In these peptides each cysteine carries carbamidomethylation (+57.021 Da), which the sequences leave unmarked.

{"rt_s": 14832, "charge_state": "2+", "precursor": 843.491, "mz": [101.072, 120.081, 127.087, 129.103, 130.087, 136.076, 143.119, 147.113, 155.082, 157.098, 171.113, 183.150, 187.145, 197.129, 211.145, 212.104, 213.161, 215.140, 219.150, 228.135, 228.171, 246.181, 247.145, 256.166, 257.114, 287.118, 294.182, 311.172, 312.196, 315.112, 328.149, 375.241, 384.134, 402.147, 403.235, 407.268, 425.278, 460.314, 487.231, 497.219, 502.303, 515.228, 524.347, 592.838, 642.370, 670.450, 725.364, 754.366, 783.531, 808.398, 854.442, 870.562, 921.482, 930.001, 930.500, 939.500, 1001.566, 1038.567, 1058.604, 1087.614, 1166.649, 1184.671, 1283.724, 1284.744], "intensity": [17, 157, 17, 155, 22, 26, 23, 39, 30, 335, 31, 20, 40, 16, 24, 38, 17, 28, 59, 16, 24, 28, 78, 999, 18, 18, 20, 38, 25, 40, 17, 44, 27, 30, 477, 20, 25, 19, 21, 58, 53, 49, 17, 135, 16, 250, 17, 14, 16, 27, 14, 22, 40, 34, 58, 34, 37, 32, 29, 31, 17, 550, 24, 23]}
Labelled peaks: 147.113 y1 +K, 246.181 y2 +V, 460.314 y4 +TI, 670.450 y6 +PL, 783.531 y7 +I, 870.562 y8 +S, 1087.614 y10 +GC, 1184.671 y11 +P, 592.838 y11++, 642.370 y12++ +V, 157.098 b1 +(carb)-I, 256.166 b2 +V, 403.235 b3 +F, 502.303 b4 +V, 130.087 y1-NH3, 1166.649 y11-H2O, 129.103 a1, 228.171 a2, 375.241 a3, 127.087 internal PG-CO, 155.082 internal PG, 183.150 internal IP-CO, 187.145 internal LT-CO, 197.129 internal VP, 211.145 internal IP, 213.161 internal IV, 215.140 internal LT, 219.150 internal VF-CO, 247.145 internal VF, 315.112 internal PGC, 402.147 internal PGCS, 425.278 internal IPLT, 515.228 internal PGCSI, 524.347 internal PLTIV, 120.081 F immonium
Peptide call: (carb)-IVFVPGCSIPLTIVK
Reliability: 0.99
Calculated mass: 1684.9586 Da; Cleavages seen: 11 of 14; Order taken from the database: G6-C7, P10-L11, T12-I13

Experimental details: The sample is from Homo sapiens. Sample conditions: material: cell line; strain: IGROV1. Proteolysis was carried out with trypsin. Peptide fragmentation: HCD.